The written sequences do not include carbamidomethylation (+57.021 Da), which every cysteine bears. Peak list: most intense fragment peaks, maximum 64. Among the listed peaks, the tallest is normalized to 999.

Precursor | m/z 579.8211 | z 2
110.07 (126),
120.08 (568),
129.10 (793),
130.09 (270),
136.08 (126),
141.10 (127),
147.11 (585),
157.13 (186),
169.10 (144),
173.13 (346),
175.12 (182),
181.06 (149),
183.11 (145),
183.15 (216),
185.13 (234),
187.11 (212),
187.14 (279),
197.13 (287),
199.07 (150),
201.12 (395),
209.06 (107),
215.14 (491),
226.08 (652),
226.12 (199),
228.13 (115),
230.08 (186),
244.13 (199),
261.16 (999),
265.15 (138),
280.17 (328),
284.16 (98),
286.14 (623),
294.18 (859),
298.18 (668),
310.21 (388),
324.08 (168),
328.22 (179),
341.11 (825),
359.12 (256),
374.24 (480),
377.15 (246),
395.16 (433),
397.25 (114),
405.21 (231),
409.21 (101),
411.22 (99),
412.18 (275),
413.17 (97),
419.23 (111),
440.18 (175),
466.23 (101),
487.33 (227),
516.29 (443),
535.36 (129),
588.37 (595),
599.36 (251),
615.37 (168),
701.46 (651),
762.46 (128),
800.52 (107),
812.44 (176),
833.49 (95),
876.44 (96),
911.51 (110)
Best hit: ENDVITLINK (prob. 99%)
Mods: none; Elemental formula: C50H87N13O18; Monoisotopic mass: 1157.6292 Da; Precursor error: -1.3 ppm; Explained intensity: 40%; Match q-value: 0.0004; Residues whose order the peaks leave open: E1-D3
Annotation:
y(2)	261.16
b(3)-H2O	341.11
y(1)-H2O	129.10
b(2)-H2O	226.08
y(6)	701.46
y(5)	588.37
y(1)	147.11
y(3)	374.24
int ITL-H2O	310.21
y(1)-NH3	130.09
b(3)	359.12
y(4)	487.33
y(2)-NH3	244.13
int ITL	328.22
b(4)-H2O	440.18
y(7)	800.52

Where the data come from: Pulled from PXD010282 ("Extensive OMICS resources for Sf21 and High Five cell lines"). Species in the dataset: Spodoptera frugiperda and Trichoplusia ni. Sample details: strain: Sf21; material: cells; extract: tryptic peptides, high pH reversed-phase prefractionated; method: MaxQuant Andromeda peak list, HCD FTMS. Peptides were produced with trypsin as the protease. Peaks come from MaxQuant's processed lists, in which most multiply charged fragments are given as 1+.